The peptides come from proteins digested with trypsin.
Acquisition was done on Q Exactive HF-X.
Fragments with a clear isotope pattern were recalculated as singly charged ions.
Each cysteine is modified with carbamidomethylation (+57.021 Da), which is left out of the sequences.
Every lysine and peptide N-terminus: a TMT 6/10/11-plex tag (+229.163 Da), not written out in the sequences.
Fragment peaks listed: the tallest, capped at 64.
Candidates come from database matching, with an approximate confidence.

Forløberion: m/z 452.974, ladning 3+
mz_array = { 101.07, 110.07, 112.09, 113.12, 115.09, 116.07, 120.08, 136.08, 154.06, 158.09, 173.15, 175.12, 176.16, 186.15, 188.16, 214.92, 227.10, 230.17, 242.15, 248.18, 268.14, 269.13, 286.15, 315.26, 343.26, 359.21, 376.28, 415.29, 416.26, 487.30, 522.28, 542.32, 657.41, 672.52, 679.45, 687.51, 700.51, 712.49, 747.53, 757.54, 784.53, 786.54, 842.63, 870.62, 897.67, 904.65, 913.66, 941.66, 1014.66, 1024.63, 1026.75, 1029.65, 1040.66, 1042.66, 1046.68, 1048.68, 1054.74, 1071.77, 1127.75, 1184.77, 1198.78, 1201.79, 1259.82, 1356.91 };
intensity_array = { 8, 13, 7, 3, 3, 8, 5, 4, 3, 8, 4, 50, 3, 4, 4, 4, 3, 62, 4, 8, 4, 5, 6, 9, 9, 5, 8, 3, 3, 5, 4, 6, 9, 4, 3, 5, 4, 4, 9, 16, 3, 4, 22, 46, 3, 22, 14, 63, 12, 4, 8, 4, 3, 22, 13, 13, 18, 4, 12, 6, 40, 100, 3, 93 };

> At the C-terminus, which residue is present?
Arginine, symbol R.

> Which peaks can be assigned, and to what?
imm(Q): 101.07
imm(R-NH3): 112.09
y1-NH3: 158.09
y1: 175.12
cleaved tag: 230.17
internal-GLA: 242.15
y2-NH3: 286.15
a1: 315.26
b1: 343.26
y3: 416.26
y4: 487.30
y6: 657.41
a2: 672.52
b2: 700.51
b3: 757.54
a4: 842.63
b4: 870.62
a5: 913.66
b5: 941.66
y7: 1014.66
a6: 1026.75
b6: 1054.74
precursor: 1356.91

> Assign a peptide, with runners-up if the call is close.
LKGLALQR (confidence 99%)

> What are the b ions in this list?
b1, b2, b3, b4, b5 and b6.

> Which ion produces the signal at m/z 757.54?
The signal at m/z 757.54 corresponds to b3, namely the first 3 residues (LKG), charge 1+.